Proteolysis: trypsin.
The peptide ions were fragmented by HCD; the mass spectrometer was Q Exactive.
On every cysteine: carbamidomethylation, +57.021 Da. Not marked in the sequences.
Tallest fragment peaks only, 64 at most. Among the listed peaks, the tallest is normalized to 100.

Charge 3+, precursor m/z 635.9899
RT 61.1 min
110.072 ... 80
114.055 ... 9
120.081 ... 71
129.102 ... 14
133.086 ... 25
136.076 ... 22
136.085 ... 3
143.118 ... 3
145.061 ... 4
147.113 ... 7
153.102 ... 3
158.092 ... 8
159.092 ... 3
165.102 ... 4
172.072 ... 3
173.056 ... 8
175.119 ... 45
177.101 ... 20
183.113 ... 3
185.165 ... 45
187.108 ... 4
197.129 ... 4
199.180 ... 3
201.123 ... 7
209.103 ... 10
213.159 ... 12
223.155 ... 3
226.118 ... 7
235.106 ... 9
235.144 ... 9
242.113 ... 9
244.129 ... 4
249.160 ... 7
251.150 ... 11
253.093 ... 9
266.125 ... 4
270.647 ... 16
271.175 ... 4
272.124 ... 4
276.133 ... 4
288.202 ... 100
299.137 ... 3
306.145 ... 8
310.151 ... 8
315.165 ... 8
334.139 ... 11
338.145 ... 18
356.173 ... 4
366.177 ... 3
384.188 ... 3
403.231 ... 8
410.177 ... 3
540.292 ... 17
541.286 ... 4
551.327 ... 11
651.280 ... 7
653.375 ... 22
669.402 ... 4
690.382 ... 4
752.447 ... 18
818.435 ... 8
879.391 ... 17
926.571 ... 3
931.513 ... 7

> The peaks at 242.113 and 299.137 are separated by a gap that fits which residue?
Gap 57.024: glycine (G), residue mass 57.021.

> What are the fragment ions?
y1 (175.119) | y2 (288.202) | y3 (403.231) | y4 (540.292) | y4++ (270.647) | y5 (653.375) | y6 (752.447) | b1 (114.055) | b2 (242.113) | b3 (299.137) | b6 (651.280) | b8 (879.391) | y1-NH3 (158.092) | y2-NH3 (271.175) | internal-GS (145.061) | internal-VL-CO (185.165) | internal-VL (213.159) | internal-LH-CO (223.155) | internal-LH (251.150) | internal-HD (253.093) | internal-HQ (266.125) | internal-FQ (276.133) | internal-LHD (366.177) | internal-QGSH (410.177) | immonium H (110.072) | immonium F (120.081)

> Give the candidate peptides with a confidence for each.
* (+42.01)-AQGSHQIDFQVLHDLR, probability 99%